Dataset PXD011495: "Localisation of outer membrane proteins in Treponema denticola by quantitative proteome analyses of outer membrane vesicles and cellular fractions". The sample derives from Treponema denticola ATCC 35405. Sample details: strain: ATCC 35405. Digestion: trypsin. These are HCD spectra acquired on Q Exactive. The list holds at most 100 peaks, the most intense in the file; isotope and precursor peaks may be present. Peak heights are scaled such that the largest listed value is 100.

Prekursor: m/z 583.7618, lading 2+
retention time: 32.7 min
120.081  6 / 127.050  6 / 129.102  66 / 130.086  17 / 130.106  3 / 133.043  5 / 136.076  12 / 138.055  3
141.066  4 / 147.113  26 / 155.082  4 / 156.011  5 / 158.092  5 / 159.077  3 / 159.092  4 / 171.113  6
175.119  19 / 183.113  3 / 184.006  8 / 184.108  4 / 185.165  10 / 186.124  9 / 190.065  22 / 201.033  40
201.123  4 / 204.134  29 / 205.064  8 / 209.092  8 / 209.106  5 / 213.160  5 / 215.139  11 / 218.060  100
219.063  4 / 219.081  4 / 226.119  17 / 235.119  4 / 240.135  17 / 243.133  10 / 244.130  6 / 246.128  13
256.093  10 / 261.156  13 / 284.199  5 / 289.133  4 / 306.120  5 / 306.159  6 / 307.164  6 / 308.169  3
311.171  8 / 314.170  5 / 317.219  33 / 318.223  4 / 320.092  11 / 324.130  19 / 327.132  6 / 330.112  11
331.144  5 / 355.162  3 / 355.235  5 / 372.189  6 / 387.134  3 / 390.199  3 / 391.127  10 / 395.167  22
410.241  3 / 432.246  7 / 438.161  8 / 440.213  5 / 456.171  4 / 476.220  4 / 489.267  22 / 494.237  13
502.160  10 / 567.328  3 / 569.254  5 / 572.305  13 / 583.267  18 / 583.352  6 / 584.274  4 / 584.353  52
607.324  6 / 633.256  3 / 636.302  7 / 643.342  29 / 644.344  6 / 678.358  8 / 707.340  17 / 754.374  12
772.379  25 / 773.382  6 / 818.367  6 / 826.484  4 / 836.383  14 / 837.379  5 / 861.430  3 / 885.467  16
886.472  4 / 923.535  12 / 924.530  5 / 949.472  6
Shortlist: {"GC(cam)IEAM(ox)GDLGK": "99%"}
PTMs: carbamidomethylation on C2 and oxidation on M6
Chemical formula: C46H79N13O18S2
Calculated monoisotopic mass: 1165.5107 Da
Matched intensity: 48%
Backbone bonds with an ion: 9 of 10
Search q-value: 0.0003
Source protein: Probable glycine dehydrogenase (decarboxylating) subunit 2 (gcvPB, P62031)
Residues: 103-113
Stretches of unproven order: G1-C2
Ions assigned: [(129.102, "y1-H2O"), (130.086, "y1-NH3"), (130.106, "y1-H2O isotope"), (133.043, "imm(C(cam))"), (147.113, "y1"), (186.124, "y2-H2O"), (190.065, "a2"), (204.134, "y2"), (218.060, "b2"), (219.063, "b2 isotope"), (314.170, "int. IEA"), (317.219, "y3"), (318.223, "y3 isotope"), (320.092, "int. M(ox)GD"), (331.144, "b3"), (391.127, "int. AM(ox)GD"), (432.246, "y4"), (489.267, "y5"), (572.305, "y6-CH4SO"), (636.302, "y6"), (643.342, "y7-CH4SO"), (644.344, "y7-CH4SO isotope"), (707.340, "y7"), (772.379, "y8-CH4SO"), (773.382, "y8-CH4SO isotope"), (818.367, "y8-H2O"), (836.383, "y8"), (837.379, "y8 isotope"), (885.467, "y9-CH4SO"), (886.472, "y9-CH4SO isotope"), (949.472, "y9")]